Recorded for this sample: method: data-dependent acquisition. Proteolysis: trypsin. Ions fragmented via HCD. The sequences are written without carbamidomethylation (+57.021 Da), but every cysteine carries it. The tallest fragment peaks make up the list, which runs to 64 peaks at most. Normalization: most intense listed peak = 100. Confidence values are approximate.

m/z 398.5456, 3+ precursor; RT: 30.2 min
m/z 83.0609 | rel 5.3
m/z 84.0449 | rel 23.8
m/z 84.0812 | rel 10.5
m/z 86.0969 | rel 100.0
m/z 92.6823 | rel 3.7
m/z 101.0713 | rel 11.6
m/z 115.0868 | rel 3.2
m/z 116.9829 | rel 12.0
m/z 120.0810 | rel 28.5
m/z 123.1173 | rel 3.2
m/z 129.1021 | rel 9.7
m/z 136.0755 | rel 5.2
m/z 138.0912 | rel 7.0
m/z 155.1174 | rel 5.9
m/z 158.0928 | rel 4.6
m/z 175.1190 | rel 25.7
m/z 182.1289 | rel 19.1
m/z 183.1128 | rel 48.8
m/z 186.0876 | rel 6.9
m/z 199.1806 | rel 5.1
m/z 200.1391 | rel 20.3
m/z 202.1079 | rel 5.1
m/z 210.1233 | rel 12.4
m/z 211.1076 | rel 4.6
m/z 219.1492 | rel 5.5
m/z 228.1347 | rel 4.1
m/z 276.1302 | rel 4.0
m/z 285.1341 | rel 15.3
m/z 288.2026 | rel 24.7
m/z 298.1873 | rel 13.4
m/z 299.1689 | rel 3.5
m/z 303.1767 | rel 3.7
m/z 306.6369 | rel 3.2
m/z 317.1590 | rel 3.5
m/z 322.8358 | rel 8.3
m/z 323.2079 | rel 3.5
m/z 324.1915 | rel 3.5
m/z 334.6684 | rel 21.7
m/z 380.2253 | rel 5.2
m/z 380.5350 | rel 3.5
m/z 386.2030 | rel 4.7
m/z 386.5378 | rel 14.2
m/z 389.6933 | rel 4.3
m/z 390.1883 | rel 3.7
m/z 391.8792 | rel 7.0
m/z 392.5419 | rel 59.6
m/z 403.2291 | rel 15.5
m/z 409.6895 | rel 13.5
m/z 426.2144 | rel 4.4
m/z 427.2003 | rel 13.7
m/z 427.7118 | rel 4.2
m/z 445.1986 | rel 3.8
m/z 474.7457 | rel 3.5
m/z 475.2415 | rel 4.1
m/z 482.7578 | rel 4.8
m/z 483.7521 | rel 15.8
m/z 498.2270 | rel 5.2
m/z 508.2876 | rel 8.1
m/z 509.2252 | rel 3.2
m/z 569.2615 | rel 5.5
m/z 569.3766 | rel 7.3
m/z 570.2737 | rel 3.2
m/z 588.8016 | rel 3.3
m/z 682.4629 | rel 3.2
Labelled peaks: y1 +R 175.1190, y2 +L 288.2026, y4 +AD(al) 498.2270, y5 +A 569.2615, y5++ 285.1341, y6++ +V 334.6684, y9++ +IGQ 483.7521, y9+++ 322.8358, b2 +QV 228.1347, y1-NH3 158.0928, y5-H2O++ 276.1302, y7-H2O++ 389.6933, y7-NH3++ 390.1883, y9-H2O++ 474.7457, y9-NH3++ 475.2415, b2-H2O 210.1233, b2-NH3 211.1076, b3-H2O 323.2079, b3-NH3 324.1915, b4-H2O 380.2253, b5-H2O 508.2876, a1 101.0713, a2 200.1391, p-H2O+++ 392.5419, int. GQ 186.0876, int. IGQ 299.1689, imm. Q-NH3 84.0449, imm. L/I 86.0969
Peptide: QVIGQVAADLR, carrying an aluminium ion in place of three protons (+23.958 Da) at an undetermined site (prob. 90%)